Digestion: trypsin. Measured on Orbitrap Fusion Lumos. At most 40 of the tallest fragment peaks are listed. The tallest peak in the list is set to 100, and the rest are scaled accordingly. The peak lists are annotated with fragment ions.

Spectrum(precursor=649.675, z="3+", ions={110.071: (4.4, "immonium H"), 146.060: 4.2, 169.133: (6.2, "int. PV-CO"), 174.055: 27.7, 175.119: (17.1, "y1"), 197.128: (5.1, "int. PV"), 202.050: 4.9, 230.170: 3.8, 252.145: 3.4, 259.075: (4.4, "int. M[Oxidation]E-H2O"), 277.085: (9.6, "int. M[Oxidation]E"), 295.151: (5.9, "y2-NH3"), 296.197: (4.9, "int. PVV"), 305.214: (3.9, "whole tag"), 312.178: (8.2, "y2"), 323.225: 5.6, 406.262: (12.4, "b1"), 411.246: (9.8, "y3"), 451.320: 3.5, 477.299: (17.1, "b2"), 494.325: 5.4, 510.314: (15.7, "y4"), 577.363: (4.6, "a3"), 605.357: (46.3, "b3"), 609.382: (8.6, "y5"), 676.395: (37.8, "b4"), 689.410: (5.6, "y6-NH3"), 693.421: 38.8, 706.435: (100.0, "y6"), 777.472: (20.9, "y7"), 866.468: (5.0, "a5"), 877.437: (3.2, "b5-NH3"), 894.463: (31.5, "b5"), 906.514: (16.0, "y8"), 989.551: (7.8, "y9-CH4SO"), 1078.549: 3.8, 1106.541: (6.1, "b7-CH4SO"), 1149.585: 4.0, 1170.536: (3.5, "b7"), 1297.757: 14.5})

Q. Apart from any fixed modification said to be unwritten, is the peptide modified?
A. Yes, this peptide has a TMTpro tag on the N-terminus, dioxidation on W5 and oxidation on M6.

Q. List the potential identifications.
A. [TMTpro]-TAQAW[Dioxidation]M[Oxidation]EAPVVVHR (probable)

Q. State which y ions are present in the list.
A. y1, y2, y3, y4, y5, y6, y7 and y8.

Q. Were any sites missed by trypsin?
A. Zero.

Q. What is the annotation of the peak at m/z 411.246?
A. m/z 411.246 is y3: the last 3 residues (VHR), charge 1+.

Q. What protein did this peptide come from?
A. Barttin (Bsnd, Q8VIM4), residues 147 to 160.